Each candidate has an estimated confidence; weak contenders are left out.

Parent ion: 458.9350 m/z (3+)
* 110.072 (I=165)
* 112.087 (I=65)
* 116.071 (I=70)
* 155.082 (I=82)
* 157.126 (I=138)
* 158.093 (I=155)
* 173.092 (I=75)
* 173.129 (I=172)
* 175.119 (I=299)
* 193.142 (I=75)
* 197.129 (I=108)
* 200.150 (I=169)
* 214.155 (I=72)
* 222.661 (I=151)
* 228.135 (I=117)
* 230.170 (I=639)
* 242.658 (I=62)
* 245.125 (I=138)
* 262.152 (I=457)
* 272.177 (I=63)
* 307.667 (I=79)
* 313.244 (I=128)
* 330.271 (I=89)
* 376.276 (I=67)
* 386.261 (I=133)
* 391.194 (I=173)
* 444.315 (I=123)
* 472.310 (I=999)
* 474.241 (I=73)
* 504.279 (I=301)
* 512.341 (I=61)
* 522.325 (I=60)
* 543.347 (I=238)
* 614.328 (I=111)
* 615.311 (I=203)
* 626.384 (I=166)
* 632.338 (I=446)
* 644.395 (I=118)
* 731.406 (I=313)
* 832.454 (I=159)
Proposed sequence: NK(+229.16)ATVQLESR
How sure: 99%
Lower-ranked matches: nothing close
Elemental formula: C55[13C]4H104N17[15N]O19
Explained intensity: 75%
Bond coverage: 8 of 9
From protein: Mitochondrial import inner membrane translocase subunit Tim21 (Dmel\CG7382, Q9VMR0)
Protein's organism: Drosophila melanogaster
Neutral mass: 1373.783 Da
Residues the ladder does not order: N1-K2
Explained peaks: b2 = 472.310, intact tag = 230.170, y2 = 262.152, y5 = 632.338, y6 = 731.406, y4 = 504.279, y1 = 175.119, b3 = 543.347, y5-NH3 = 615.311, y3 = 391.194, b4-H2O = 626.384, y7 = 832.454, y1-NH3 = 158.093, y2-NH3 = 245.125, a2 = 444.315, b4 = 644.395, int. VQ = 228.135, y5-H2O = 614.328, int. AT-H2O = 155.082, y5-H2O^2 = 307.667, int. AT = 173.092, imm. R-NH3 = 112.087, b3^2 = 272.177

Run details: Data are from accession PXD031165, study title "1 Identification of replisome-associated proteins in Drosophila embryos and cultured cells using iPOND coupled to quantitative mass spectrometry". This sample is of Drosophila melanogaster origin. Conditions of this sample: extract: iPOND streptavidin pull-down of EdU-labelled nascent chromatin; multiplexed conditions: EdU pulse and thymidine chase replicates. Protease for the digest: trypsin. The experiment used HCD for fragmentation.